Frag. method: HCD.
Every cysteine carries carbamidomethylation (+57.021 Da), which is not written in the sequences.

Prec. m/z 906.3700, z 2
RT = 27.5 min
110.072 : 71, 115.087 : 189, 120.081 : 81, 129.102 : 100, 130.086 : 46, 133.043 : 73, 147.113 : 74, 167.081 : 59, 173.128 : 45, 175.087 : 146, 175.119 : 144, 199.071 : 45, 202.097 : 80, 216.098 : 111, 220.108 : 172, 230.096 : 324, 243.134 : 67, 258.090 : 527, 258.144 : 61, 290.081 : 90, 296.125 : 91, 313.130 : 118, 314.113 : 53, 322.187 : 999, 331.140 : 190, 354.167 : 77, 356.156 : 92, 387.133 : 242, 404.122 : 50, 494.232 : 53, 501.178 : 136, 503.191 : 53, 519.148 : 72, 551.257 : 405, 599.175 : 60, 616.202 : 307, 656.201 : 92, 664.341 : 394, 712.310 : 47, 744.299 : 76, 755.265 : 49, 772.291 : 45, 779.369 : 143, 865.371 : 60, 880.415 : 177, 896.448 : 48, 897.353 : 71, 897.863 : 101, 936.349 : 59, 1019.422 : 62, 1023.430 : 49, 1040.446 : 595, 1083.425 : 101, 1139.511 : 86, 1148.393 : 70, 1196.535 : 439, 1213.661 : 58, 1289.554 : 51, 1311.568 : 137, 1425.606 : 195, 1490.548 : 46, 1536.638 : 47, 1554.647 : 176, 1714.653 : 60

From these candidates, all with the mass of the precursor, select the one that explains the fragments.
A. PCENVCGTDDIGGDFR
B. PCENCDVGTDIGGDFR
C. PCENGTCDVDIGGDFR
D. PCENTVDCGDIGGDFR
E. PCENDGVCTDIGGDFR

Choice E, PCENDGVCTDIGGDFR. Looking at matched b and y ions, we get 15 for A, 16 for B, 15 for C, 15 for D and 20 for E.

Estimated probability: 99%
Assignments:
| m/z | ion |
|---|---|
| 322.187 | y2 |
| 1040.446 | y9 |
| 258.090 | b2 |
| 1196.535 | y11 |
| 551.257 | y5 |
| 664.341 | y6 |
| 230.096 | a2 |
| 616.202 | b5 |
| 387.133 | b3 |
| 1425.606 | y13 |
| 880.415 | y8 |
| 1554.647 | y14 |
| 175.119 | y1 |
| 779.369 | y7 |
| 1311.568 | y12 |
| 501.178 | b4 |
| 897.863 | precursor-NH3++ |
| 656.201 | b6-NH3 |
| 290.081 | int. CE |
| 1139.511 | y10 |
| 120.081 | immonium F |
| 744.299 | a7 |
| 133.043 | immonium C(cam) |
| 519.148 | int. CEND |
| 1148.393 | b10 |
| 599.175 | b5-NH3 |
| 494.232 | y4 |
| 404.122 | int. CEN |
| 755.265 | b7-NH3 |
| 1536.638 | y14-H2O |
| 1490.548 | b14 |
| 772.291 | b7 |